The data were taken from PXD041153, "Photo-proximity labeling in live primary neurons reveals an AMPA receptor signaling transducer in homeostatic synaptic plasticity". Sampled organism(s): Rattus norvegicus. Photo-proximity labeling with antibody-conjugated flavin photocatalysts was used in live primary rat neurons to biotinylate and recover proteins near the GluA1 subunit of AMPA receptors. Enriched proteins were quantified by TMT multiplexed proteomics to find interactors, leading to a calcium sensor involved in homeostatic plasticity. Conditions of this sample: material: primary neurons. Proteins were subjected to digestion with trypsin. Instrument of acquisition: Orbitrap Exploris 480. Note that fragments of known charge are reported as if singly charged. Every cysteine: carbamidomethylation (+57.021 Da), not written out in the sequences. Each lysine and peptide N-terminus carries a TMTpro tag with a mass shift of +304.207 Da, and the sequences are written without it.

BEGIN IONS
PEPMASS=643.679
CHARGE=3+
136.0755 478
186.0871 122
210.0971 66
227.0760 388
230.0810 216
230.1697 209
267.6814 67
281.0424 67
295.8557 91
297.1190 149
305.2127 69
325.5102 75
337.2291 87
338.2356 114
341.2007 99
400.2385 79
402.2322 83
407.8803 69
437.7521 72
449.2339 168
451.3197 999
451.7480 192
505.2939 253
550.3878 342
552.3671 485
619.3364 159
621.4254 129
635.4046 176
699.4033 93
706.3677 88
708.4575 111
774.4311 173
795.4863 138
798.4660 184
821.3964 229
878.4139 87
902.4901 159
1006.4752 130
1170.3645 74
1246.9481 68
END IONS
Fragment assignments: 451.3197: y1+, 550.3878: y2+, 621.4254: y3+, 708.4575: y4+, 795.4863: y5+, 505.2939: b2+, 619.3364: b3+, 706.3677: b4+, 821.3964: b5+, 878.4139: b6+, 1006.4752: b7+, 305.2127: cleaved tag
Sequences that fit:
1) AENSDGQQSSAVK (confidence 99%)
Formula: C67[13C]14H135N19[15N]4O30; Calculated mass: 1928.0096 Da; Matched intensity: 39%; Backbone bonds with an ion: 11 of 12; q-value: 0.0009; From protein: MICOS complex subunit Mic25 (Chchd6, D4A7N1); Residues: 100-112; Protein's organism: Rattus norvegicus; Measured neutral mass: 1928.015 Da